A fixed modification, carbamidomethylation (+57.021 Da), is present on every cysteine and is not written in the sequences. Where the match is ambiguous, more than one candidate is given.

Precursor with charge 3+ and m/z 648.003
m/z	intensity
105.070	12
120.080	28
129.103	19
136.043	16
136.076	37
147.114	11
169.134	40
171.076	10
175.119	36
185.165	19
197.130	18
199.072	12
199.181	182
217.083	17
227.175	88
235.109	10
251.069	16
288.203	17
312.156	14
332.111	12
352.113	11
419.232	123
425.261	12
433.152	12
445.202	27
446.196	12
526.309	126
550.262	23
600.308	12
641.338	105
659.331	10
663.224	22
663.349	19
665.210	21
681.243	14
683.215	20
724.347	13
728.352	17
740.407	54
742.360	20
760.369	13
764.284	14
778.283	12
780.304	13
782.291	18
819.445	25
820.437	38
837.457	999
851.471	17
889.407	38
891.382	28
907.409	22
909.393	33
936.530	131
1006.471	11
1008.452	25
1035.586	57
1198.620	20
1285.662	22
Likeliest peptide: unassigned

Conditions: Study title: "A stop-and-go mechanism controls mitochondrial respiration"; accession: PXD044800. Organism: Saccharomyces cerevisiae. Sample conditions: material: mitochondria. Protease used: trypsin. Data acquired on Orbitrap Exploris 480.